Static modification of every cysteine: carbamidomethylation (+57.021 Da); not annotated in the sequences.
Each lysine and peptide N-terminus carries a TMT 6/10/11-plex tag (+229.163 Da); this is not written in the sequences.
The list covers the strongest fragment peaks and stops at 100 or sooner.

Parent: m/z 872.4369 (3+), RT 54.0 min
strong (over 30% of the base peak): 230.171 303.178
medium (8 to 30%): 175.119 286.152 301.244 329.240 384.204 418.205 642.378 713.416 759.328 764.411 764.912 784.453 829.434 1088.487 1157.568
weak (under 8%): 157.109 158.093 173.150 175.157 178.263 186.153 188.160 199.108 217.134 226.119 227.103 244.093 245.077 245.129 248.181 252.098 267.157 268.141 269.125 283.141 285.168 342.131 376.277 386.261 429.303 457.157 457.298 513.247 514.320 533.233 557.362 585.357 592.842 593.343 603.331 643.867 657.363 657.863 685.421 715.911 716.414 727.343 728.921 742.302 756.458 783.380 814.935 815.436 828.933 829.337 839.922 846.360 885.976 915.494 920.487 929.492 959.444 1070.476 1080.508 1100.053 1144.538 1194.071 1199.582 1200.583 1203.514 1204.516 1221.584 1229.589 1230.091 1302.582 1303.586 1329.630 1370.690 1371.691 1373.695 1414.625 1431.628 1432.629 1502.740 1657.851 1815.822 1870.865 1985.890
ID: VGAGAGAAPFREVDEISPEDDQR (near certain, 99%)
PTMs: only the fixed ones
Theoretical neutral mass: 2614.2826 Da
Bonds covered: 19 of 22
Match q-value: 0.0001
Order not fixed by the main ion series: P9-R11, P18-E19
Peaks accounted for: y1-18 157.11, y1-17 158.09, y1 175.12, int PE-28 199.11, int PF-28 217.13, int PE 227.10, intact tag 230.17, int DQ 244.09, int DE 245.08, int PF 245.13, y2-18 285.17, y2-17 286.15, a1 301.24, y2 303.18, b1 329.24, int PED 342.13, b2 386.26, y3 418.21, a3 429.30, int PEDD 457.16, b3 457.30, b4 514.32, y4 533.23, a5 557.36, b5 585.36, b11^2+ 592.84, b11^2+ isotope 593.34, b6 642.38, b12^2+ 657.36, b12^2+ isotope 657.86, a7 685.42, b7 713.42, y6-17 742.30, a8 756.46, y6 759.33, b14^2+ 764.41, b14^2+ isotope 764.91, b8 784.45, b15^2+ 828.93, y7-17 829.34, y7 846.36, y8 959.44, y9-18 1070.48, y9 1088.49, y10 1203.51, y10 isotope 1204.52, y11 1302.58, y11 isotope 1303.59, y12 1431.63, y12 isotope 1432.63

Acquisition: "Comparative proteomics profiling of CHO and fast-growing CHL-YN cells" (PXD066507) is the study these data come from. Source organism: Cricetulus griseus. Sample conditions: tmt channels: CHO-K1-IgG cells, CHL-YN-IgG cells, lung tissue (triplicates); fraction: 24. Enzyme used for proteolysis: trypsin. Acquisition: HCD on Orbitrap Fusion Lumos.